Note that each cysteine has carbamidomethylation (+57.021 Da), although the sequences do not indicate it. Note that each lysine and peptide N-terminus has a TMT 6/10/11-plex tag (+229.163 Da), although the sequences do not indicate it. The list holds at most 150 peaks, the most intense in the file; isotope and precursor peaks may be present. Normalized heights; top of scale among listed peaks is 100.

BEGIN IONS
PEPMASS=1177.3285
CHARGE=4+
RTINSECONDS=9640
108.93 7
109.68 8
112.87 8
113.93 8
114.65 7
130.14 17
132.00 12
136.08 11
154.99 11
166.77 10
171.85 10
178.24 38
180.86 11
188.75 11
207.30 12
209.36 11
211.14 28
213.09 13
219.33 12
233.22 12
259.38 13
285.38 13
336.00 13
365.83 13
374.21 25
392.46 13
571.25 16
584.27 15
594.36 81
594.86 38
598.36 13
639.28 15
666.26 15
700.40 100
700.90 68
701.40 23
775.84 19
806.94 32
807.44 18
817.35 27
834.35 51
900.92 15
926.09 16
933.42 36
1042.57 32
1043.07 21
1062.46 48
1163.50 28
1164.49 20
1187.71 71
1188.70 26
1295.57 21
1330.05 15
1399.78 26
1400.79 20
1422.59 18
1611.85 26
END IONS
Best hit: EMDNDVETMQQTIEDLEVASDPLYVPDPDPTKFPVNR [strong]
Modifications: only the fixed ones
Calculated monoisotopic mass: 4705.2821 Da
Share of listed intensity explained: 61%
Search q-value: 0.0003
Assignments:
tag reporter	130.14
immonium Y	136.08
internal-PL	211.14
internal-DP	213.09
internal-PLY	374.21
y8++	594.36
y8++ isotope	594.86
y10++	700.40
y10++ isotope	700.90
y10++ 2nd isotope	701.40
b5	834.35
b6	933.42
y16++	1042.57
y16++ isotope	1043.07
b7	1062.46
b8	1163.50
b8 isotope	1164.49
y8	1187.71
y10	1399.78
y10 isotope	1400.79
b10	1422.59
y12	1611.85

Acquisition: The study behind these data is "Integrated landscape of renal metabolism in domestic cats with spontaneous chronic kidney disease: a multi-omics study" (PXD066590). The sample material stems from Felis catus. Sample details: material: kidney cortex. The peptides come from proteins digested with trypsin. The instrument used was Orbitrap Fusion Lumos.